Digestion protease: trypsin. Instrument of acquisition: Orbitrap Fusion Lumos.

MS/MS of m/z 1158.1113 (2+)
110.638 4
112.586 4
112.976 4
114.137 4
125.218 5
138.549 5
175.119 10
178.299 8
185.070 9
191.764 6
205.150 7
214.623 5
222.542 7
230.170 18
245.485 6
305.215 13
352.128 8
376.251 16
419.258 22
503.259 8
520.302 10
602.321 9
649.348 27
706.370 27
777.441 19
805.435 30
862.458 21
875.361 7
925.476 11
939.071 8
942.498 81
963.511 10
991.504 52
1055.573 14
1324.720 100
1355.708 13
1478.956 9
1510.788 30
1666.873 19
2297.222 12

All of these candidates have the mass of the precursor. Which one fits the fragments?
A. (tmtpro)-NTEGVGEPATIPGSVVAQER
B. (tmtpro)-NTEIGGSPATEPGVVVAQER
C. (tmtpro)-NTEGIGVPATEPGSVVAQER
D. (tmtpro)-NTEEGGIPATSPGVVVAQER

A. Count the b and y ions that match: 15 for A, 8 for B, 10 for C and 7 for D.

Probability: 99%
Fragment ions:
y1	175.119
intact tag	305.215
b1	419.258
y4	503.259
b2	520.302
y5	602.321
b3	649.348
b4	706.370
a5	777.441
b5	805.435
b6	862.458
y9-NH3	925.476
y9	942.498
a7	963.511
b7	991.504
y10	1055.573
y13	1324.720
b11-H2O	1355.708
y15	1510.788
y17	1666.873